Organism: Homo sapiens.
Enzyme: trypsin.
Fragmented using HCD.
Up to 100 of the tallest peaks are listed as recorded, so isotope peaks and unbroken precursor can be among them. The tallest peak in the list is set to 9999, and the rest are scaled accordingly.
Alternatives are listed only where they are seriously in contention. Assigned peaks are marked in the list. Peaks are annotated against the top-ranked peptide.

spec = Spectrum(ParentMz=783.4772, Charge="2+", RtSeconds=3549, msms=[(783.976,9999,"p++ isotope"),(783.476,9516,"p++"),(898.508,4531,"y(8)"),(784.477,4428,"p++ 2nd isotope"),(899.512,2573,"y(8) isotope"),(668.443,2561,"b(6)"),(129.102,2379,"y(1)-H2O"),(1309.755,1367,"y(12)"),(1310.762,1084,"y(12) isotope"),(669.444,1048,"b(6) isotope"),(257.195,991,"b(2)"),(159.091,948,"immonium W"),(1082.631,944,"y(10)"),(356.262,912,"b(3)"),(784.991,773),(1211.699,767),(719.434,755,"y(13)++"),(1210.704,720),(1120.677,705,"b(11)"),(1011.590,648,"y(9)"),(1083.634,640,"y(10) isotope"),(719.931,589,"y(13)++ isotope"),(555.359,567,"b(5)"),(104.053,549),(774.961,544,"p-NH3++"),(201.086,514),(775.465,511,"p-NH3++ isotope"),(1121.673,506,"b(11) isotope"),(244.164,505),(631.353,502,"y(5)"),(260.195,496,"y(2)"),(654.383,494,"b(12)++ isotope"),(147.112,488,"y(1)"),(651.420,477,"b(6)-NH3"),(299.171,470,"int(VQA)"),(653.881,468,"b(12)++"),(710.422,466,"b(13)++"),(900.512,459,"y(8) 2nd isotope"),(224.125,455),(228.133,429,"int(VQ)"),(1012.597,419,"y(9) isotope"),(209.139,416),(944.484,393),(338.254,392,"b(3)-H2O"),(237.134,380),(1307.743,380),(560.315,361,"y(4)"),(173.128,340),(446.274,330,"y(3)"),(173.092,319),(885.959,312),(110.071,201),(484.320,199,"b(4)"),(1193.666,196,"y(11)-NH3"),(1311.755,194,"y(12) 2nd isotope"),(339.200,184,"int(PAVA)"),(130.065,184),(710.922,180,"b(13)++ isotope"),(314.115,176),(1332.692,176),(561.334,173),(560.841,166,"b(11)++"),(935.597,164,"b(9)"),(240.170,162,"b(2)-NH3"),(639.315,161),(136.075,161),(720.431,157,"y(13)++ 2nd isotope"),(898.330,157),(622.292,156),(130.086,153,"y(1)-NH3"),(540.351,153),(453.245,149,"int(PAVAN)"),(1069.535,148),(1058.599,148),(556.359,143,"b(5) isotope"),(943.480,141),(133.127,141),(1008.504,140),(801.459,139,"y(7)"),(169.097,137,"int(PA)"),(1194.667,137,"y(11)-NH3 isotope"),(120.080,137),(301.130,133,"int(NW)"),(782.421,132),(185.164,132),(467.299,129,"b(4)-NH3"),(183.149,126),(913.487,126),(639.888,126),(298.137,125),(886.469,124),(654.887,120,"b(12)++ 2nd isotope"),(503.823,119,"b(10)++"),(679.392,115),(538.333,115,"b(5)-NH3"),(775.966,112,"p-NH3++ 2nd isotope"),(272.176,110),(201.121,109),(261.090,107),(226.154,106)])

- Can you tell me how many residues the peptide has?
  A total of 14 residues.

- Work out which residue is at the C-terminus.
  Lysine, written K.

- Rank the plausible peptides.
  KKVQAIPAVANWIK
Reliability: secure
Other contenders: none close

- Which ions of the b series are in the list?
  b2, b3, b4, b5, b6, b9, b10, b11, b12 and b13.